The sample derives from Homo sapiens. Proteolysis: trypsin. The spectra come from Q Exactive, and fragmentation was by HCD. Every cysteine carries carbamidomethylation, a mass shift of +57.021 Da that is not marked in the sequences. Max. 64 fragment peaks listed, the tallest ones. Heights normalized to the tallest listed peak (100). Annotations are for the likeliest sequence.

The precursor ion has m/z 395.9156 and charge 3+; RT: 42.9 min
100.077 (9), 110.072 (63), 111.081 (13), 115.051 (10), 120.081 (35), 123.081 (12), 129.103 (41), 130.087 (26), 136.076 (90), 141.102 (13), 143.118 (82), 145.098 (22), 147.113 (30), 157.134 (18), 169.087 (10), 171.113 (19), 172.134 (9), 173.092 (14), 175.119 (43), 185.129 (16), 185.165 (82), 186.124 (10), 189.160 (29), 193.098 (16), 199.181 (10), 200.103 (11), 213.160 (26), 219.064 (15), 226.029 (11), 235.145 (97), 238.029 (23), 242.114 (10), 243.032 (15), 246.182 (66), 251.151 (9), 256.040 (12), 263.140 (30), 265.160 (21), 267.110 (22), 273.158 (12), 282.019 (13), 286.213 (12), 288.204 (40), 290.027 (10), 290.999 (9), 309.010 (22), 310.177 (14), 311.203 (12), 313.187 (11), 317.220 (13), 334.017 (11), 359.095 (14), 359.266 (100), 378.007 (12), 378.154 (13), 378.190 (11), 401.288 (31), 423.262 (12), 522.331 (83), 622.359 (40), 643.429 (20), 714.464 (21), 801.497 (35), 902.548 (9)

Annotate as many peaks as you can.
175.119 -> y1+ | 185.165 -> a2+ | 213.160 -> b2+ | 288.204 -> y2+ | 401.288 -> y3+ | 643.429 -> y4+ | 714.464 -> y5+ | 801.497 -> y6+ | 902.548 -> y7+

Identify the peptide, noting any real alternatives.
1. VLATSAK(+114.04)ILR	very strong

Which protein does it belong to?
Protein SERAC1 (SERAC1, Q96JX3), residues 105 to 114.

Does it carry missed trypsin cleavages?
None.

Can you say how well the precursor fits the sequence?
Calculated m/z 395.9153 implies an error of +0.7 ppm.

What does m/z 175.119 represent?
That peak, m/z 175.119, is y1+: the last residue (R), charge 1+.